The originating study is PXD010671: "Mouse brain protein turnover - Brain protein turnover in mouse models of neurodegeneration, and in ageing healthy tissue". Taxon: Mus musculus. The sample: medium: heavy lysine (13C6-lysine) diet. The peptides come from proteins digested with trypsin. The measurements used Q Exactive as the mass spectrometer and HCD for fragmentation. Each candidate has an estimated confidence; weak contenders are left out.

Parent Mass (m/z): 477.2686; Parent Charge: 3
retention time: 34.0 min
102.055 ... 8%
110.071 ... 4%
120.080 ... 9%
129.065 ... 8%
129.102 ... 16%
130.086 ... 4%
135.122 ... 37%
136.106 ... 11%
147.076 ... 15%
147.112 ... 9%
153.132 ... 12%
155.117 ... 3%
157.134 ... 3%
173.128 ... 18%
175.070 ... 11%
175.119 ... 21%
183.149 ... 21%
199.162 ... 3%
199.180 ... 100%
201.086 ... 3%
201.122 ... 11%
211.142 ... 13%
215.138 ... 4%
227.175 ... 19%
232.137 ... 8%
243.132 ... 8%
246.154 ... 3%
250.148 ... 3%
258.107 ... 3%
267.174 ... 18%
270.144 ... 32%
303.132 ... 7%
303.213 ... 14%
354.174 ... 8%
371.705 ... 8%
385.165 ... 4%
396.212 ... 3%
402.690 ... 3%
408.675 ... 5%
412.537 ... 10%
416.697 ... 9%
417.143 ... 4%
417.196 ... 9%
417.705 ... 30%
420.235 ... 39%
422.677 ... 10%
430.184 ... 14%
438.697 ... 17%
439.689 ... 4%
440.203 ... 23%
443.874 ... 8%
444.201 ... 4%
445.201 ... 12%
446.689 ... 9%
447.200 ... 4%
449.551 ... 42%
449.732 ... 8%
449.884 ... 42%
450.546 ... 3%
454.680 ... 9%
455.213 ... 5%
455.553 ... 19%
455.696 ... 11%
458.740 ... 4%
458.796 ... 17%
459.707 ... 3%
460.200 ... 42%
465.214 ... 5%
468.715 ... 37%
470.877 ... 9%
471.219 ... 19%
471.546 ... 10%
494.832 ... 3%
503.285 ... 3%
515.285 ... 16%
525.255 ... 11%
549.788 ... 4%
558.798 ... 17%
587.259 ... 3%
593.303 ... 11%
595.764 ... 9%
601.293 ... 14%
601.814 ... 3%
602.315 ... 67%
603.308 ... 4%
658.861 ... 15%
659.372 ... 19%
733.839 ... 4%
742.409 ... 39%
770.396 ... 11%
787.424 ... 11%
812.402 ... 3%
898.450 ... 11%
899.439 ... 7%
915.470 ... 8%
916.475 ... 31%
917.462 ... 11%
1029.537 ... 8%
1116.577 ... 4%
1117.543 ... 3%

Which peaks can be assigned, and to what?
153.132	y1+
267.174	y2+
396.212	y3+
525.255	y4+
659.372	y5+
787.424	y6+
916.475	y7+
458.740	y7++
515.285	y8++
1116.577	y9+
558.798	y9++
602.315	y10++
658.861	y11++
227.175	b2+
135.122	y1-H2O+
136.106	y1-NH3+
250.148	y2-NH3+
770.396	y6-NH3+
898.450	y7-H2O+
899.439	y7-NH3+
449.732	y7-H2O++
549.788	y9-H2O++
593.303	y10-H2O++
199.180	a2+
417.196	internal-SSIE
102.055	imm E

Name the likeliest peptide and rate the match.
  IISSIEQK[+6.0201]EENK[+6.0201] [almost certain, 99%]

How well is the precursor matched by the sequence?
The deviation from the calculated m/z of 477.2694 is -1.6 ppm.